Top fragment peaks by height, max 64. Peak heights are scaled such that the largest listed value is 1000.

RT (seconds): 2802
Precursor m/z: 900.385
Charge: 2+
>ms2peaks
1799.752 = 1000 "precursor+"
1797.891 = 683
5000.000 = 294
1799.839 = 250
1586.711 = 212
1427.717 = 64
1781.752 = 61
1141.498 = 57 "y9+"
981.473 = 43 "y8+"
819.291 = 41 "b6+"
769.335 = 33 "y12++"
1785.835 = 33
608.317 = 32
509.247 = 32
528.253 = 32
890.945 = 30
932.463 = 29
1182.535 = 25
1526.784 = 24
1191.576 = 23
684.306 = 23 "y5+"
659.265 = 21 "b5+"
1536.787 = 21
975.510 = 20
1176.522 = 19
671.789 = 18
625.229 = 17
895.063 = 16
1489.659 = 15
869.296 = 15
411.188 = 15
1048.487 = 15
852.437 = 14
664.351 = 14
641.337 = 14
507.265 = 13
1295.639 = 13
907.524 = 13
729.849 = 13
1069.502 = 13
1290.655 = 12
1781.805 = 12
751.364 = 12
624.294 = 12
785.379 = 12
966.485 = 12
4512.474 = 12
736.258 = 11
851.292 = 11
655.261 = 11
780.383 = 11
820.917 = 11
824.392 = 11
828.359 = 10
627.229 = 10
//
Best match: FDC[Carbamidomethyl]VHC[Carbamidomethyl]PSLTFC[Carbamidomethyl]EK 0.90
Modifications: carbamidomethylation on C3, carbamidomethylation on C6 and carbamidomethylation on C12
Molecular formula: C77H114N20O24S3
Theoretical neutral mass: 1798.7477 Da
Share of listed intensity explained: 35%
Bond coverage: 4 of 13
Order not shown by the fragments: F1-D2, C3-H5, P7-L9, T10-K14

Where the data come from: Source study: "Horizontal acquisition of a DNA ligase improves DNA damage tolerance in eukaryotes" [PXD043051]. Species of origin: Adineta vaga. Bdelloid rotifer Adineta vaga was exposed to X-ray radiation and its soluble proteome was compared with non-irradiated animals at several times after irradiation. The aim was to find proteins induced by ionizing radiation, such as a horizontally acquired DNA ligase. Sample conditions: material: whole animal soluble protein extract. The peptides come from proteins digested with trypsin. What were the spectra measured on? timsTOF Pro.